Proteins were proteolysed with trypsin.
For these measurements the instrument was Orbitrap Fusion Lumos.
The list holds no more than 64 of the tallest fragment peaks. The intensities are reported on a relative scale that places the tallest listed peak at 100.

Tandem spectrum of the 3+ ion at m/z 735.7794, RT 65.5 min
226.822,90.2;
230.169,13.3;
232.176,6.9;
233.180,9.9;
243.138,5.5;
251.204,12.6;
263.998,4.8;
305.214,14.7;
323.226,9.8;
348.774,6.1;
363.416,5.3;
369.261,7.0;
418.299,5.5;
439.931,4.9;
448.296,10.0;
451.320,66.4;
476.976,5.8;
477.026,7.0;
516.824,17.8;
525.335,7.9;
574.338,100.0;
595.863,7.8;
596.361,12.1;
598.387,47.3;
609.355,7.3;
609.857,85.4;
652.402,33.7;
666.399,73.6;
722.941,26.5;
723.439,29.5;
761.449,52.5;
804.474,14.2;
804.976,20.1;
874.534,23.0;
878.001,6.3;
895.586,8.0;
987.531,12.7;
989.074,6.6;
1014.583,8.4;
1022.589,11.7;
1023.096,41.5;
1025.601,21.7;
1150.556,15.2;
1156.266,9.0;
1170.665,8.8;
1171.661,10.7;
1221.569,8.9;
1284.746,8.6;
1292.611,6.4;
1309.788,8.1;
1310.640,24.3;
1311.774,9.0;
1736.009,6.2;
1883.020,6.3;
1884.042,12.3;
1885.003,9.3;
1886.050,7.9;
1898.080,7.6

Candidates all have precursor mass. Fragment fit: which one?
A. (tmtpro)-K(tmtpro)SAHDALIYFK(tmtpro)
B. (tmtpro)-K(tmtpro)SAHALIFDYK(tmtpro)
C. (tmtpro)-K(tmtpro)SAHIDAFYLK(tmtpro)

Best fit: A
How many b and y ions match? 14 for A, 6 for B and 8 for C.

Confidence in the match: 0.99
Peak labels: [(305.214, "cleaved tag"), (369.261, "b1++"), (448.296, "b3++"), (451.320, "y1"), (516.824, "b4++"), (574.338, "b5++"), (598.387, "y2"), (609.857, "b6++"), (666.399, "b7++"), (722.941, "b8++"), (723.439, "b8++ iso1"), (761.449, "y3"), (804.474, "b9++"), (804.976, "b9++ iso1"), (874.534, "y4"), (878.001, "b10++"), (895.586, "b3")]